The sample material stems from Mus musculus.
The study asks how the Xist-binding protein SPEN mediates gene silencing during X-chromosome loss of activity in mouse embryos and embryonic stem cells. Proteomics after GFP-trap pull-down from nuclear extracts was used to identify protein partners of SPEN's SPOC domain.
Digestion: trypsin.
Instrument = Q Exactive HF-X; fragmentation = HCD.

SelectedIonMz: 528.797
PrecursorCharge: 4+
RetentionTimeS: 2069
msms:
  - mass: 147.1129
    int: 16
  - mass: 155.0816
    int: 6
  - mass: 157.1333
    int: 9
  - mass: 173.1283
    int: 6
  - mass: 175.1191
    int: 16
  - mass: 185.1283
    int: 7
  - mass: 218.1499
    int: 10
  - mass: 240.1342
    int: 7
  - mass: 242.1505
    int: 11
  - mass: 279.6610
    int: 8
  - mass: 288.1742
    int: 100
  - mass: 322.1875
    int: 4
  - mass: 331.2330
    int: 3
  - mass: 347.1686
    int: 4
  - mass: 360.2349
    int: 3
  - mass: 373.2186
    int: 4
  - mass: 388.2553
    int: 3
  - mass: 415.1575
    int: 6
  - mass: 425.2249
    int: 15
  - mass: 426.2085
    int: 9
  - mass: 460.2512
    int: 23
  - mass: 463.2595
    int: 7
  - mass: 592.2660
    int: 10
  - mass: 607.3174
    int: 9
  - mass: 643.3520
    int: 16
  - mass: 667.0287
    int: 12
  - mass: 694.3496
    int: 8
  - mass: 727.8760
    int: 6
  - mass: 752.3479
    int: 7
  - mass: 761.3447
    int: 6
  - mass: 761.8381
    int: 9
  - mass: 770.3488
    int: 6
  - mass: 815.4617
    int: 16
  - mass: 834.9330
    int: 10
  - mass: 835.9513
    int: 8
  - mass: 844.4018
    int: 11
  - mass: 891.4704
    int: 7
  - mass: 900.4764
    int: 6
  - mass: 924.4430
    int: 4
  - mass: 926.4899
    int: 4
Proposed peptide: LAKEKEEEEVRQQALLAK
Match probability: 90%
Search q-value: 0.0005
Observed mass: 2111.159 Da
Order taken from the database: K5-A14
Interpreted peaks:
  643.3520 y16+++
  147.1129 y1
  667.0287 y17+++
  834.9330 b14++
  218.1499 y2
  157.1333 a2
  835.9513 y14++
  891.4704 b15++
  185.1283 b2
  900.4764 y15++
  331.2330 y3